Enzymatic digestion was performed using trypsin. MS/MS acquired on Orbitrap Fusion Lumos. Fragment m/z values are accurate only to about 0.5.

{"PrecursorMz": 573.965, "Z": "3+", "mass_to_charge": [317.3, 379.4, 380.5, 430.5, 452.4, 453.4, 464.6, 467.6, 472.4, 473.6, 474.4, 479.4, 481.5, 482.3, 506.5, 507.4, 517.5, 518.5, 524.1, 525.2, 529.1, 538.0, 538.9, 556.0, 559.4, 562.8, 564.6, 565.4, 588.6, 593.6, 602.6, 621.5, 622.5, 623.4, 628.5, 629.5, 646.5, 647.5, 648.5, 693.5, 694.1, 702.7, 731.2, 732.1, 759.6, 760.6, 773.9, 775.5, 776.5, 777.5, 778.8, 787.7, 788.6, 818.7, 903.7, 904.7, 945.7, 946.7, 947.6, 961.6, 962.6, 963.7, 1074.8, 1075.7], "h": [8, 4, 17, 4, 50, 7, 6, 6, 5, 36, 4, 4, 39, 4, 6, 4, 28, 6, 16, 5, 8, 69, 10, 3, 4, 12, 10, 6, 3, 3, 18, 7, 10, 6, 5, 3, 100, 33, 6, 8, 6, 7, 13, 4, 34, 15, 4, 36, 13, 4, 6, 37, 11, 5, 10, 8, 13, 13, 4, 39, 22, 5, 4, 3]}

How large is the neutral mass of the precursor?
Computed: 1718.873 Da. Method: (m/z − 1.00728) × 3.

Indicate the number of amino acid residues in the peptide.
Number of residues: 15.

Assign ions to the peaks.
m/z 317.3: y3
m/z 380.5: y7^2
m/z 430.5: y4
m/z 472.4: b4
m/z 473.6: y8^2
m/z 481.5: b8^2
m/z 517.5: y5
m/z 518.5: y5 isotope
m/z 529.1: b9-H2O^2 or y9-H2O^2
m/z 538.0: b9^2 or y9^2
m/z 559.4: b5
m/z 602.6: b10^2
m/z 646.5: y6
m/z 647.5: y6 isotope
m/z 693.5: b12-H2O^2
m/z 702.7: b12^2
m/z 731.2: b13^2 or y13-H2O^2
m/z 759.6: y7
m/z 760.6: y7 isotope
m/z 775.5: b7
m/z 776.5: b7 isotope
m/z 787.7: b14^2
m/z 945.7: y8
m/z 961.6: b8
m/z 962.6: b8 isotope

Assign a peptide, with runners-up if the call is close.
KLDDSSEWIESLGIK, 0.99

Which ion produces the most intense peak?
The ion y6 accounts for m/z 646.5: the last 6 residues (ESLGIK), charge 1+.

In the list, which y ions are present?
y3, y4, y5, y6, y7 and y8.